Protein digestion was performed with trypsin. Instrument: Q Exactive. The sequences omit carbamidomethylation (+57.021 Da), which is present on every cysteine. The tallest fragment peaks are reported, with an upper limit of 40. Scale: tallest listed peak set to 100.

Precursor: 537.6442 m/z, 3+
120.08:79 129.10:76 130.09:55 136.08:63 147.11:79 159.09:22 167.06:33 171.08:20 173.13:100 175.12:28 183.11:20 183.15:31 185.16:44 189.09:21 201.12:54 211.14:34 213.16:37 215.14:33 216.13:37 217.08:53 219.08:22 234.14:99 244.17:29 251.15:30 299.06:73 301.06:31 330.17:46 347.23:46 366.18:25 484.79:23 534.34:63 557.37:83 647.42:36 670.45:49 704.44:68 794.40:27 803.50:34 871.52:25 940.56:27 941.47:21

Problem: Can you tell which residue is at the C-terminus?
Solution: Lysine (K).

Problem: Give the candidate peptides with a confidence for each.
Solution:
#1 LSELVEHVFPLLSK (confident)

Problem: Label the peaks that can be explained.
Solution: 147.11 (y1 +K), 234.14 (y2 +S), 347.23 (y3 +L), 557.37 (y5 +PL), 704.44 (y6 +F), 803.50 (y7 +V), 940.56 (y8 +H), 201.12 (b2 +LS), 330.17 (b3 +E), 129.10 (y1-18), 130.09 (y1-17), 216.13 (y2-18), 183.11 (b2-18), 173.13 (a2), 183.15 (internal PL-28), 185.16 (internal LV-28), 189.09 (internal SE-28), 211.14 (internal PL), 213.16 (internal LV), 217.08 (internal SE), 366.18 (internal VEH), 120.08 (immonium F)

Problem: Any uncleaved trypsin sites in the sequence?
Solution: Zero missed sites.

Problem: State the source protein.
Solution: phosphatidate phosphatase (A0A8C4I2H4), residues 867 to 880 (not unique: other genes encoding it, 7).